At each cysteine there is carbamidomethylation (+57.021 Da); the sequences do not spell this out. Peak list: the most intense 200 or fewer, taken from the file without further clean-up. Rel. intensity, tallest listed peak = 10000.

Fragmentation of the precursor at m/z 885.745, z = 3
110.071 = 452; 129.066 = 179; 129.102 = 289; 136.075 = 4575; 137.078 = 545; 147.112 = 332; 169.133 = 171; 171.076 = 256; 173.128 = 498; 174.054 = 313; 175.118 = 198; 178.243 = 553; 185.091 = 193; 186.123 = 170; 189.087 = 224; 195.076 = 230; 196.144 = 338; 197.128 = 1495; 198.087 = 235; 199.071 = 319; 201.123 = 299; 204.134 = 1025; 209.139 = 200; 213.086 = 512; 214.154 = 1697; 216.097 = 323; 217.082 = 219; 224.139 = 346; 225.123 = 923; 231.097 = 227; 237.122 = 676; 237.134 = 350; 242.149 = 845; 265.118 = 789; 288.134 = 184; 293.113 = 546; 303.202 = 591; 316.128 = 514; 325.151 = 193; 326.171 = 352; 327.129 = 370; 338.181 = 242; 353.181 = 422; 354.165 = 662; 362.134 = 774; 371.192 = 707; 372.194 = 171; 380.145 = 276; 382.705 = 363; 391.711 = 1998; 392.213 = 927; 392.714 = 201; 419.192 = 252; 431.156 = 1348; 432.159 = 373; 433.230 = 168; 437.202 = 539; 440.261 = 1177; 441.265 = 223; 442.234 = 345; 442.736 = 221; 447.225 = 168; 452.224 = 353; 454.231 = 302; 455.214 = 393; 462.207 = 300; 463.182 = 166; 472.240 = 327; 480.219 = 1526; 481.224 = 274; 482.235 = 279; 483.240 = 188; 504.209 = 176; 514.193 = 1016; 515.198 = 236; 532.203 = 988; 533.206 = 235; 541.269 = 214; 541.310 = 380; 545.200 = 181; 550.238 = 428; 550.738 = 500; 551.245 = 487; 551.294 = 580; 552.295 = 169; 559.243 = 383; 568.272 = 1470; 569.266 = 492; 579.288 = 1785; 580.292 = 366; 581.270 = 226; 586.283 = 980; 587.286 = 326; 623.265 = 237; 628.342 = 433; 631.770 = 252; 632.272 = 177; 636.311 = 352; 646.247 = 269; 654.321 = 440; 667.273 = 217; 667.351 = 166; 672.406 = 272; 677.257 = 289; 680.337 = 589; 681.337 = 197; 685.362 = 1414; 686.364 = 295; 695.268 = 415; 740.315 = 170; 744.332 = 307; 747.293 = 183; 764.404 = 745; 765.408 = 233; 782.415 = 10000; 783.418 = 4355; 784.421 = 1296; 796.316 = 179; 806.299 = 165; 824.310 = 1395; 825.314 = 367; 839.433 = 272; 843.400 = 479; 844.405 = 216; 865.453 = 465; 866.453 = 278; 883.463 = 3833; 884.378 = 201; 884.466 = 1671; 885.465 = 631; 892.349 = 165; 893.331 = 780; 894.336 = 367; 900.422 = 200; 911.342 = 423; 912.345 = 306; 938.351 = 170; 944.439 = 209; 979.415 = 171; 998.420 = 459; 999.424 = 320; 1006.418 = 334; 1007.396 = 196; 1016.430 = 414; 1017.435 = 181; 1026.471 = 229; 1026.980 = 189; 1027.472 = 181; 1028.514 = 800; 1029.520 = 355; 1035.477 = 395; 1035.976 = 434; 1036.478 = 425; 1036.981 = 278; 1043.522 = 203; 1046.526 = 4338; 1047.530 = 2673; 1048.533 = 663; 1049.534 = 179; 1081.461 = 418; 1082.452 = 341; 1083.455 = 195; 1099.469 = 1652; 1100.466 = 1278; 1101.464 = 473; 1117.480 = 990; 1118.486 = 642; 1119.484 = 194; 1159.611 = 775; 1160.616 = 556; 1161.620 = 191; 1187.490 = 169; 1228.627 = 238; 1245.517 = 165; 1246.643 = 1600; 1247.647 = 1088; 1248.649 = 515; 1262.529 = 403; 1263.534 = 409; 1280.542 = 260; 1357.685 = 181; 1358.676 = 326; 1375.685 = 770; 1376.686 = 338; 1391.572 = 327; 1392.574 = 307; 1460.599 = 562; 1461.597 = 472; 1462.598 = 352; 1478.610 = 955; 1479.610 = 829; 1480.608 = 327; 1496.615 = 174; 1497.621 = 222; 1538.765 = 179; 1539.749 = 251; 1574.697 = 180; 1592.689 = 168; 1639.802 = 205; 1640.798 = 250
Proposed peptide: QLETNPW[+31.9898]DTYESIYTPGSTHVGK
Conf.: 0.85
Other possibilities: none found
Mods: dioxidation on W7
Elemental formula: C117H171N29O42
Theoretical neutral mass: 2654.2136 Da
Matched intensity: 80%
Backbone bonds with an ion: 19 of 22
Residues whose order the peaks leave open: Q1-L2, P6-D8
Fragment annotation: imm. H at 110.071, y1-H2O at 129.102, imm. Y at 136.075, imm. Y isotope at 137.078, y1 at 147.112, internal-ST-H2O at 171.076, internal-SI-CO at 173.128, y2-H2O at 186.123, internal-ST at 189.087, internal-TN-H2O at 198.087, internal-DT-H2O at 199.071, internal-SI at 201.123, y2 at 204.134, internal-HV-CO at 209.139, internal-ET-H2O at 213.086, a2 at 214.154, internal-TN at 216.097, internal-DT at 217.082, b2-H2O at 224.139, b2-NH3 at 225.123, internal-ET at 231.097, internal-TY-CO at 237.122, internal-HV at 237.134, b2 at 242.149, internal-TY at 265.118, internal-PW[+31.9898]-CO at 288.134, internal-YE at 293.113, y3 at 303.202, internal-PW[+31.9898] at 316.128, internal-THV at 338.181, b3-H2O at 353.181, b3-NH3 at 354.165, internal-DTY-H2O at 362.134, b3 at 371.192, b3 isotope at 372.194, internal-DTY at 380.145, y8-H2O++ at 382.705, y8++ at 391.711, y8++ isotope at 392.213, y8++ 2nd isotope at 392.714, internal-YTPG at 419.192, internal-PW[+31.9898]D at 431.156, internal-PW[+31.9898]D isotope at 432.159, y9-H2O++ at 433.230, y4 at 440.261, y4 isotope at 441.265, y9++ at 442.234, y9++ isotope at 442.736, b4-H2O at 454.231, b4-NH3 at 455.214, b4 at 472.240, internal-PGSTH at 480.219, internal-PGSTH isotope at 481.224, internal-PW[+31.9898]DT at 532.203, internal-PW[+31.9898]DT isotope at 533.206, y5 at 541.310, internal-NPW[+31.9898]D at 545.200, b5-H2O at 568.272, internal-PGSTHV at 579.288, internal-PGSTHV isotope at 580.292, b5 at 586.283, b5 isotope at 587.286, y6 at 628.342, y7-H2O at 667.351, y7 at 685.362, y7 isotope at 686.364, internal-PW[+31.9898]DTY at 695.268, y8-H2O at 764.404, y8-H2O isotope at 765.408, y8 at 782.415, y8 isotope at 783.418, y8 2nd isotope at 784.421, internal-PW[+31.9898]DTYE at 824.310, internal-PW[+31.9898]DTYE isotope at 825.314, y9-H2O at 865.453, y9-H2O isotope at 866.453, y9 at 883.463, y9 isotope at 884.466, y9 2nd isotope at 885.465, b8-H2O at 998.420, b8-H2O isotope at 999.424, b8 at 1016.430, b8 isotope at 1017.435, y18-H2O++ at 1026.471, y18-H2O++ isotope at 1026.980, y10-H2O at 1028.514, y10-H2O isotope at 1029.520, y18++ at 1035.477, y18++ isotope at 1035.976, y18++ 2nd isotope at 1036.478, y18++ 3rd isotope at 1036.981, y10 at 1046.526, y10 isotope at 1047.530, y10 2nd isotope at 1048.533, y10 3rd isotope at 1049.534, b9-H2O at 1099.469, b9-H2O isotope at 1100.466, b9-H2O 2nd isotope at 1101.464, b9 at 1117.480, b9 isotope at 1118.486, b9 2nd isotope at 1119.484, y11 at 1159.611, y11 isotope at 1160.616, y11 2nd isotope at 1161.620, y12-H2O at 1228.627, y12 at 1246.643, y12 isotope at 1247.647, y12 2nd isotope at 1248.649, b10-H2O at 1262.529, b10-H2O isotope at 1263.534, b10 at 1280.542, y13-H2O at 1357.685, y13 at 1375.685, y13 isotope at 1376.686, b11-H2O at 1391.572, b11-H2O isotope at 1392.574, b12-H2O at 1478.610, b12-H2O isotope at 1479.610, b12-H2O 2nd isotope at 1480.608, b12 at 1496.615, b12 isotope at 1497.621, y15 at 1639.802, y15 isotope at 1640.798

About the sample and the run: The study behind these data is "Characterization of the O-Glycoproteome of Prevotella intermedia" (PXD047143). Source species: Prevotella intermedia ATCC 25611 = DSM 20706. Experimental condition: strain: ATCC 25611. Proteolysis: trypsin. Instrument: Orbitrap Fusion Lumos; fragmentation: HCD.